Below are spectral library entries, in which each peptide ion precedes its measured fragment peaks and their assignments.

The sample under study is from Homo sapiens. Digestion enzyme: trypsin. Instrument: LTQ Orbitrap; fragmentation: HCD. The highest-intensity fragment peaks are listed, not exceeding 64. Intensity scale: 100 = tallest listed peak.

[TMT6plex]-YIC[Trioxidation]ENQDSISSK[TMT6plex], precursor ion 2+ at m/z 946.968
152.057	2	?
173.510	4	?
176.159	2	?
230.170	27	tag ion
365.239	15	a1
376.276	23	y1
392.231	3	?
393.233	75	b1
427.287	2	?
463.307	21	y2
477.318	2	?
478.322	20	a2
505.314	5	?
506.317	100	b2
532.328	2	y3-H2O
548.358	5	?
549.360	87	?
550.337	55	y3
575.339	26	?
657.311	7	b3
663.423	12	y4
676.385	7	?
703.383	3	?
704.381	65	?
732.445	2	y5-H2O
749.452	2	?
750.455	31	y5
758.361	2	a4
786.354	9	b4
847.471	3	y6-H2O
865.482	25	y6
896.974	2	?
897.469	3	?
900.396	2	b5
905.981	3	?
975.528	3	y7-H2O
976.514	5	y7-NH3
993.541	13	y7
1003.526	2	?
1072.549	4	?
1073.536	3	?
1089.571	3	y8-H2O
1090.560	12	y8-NH3
1106.579	2	?
1107.583	37	y8
1201.590	3	?
1218.616	6	y9-H2O
1219.604	9	y9-NH3
1236.625	18	y9
1269.623	2	?
Confidence in the match: fairly confident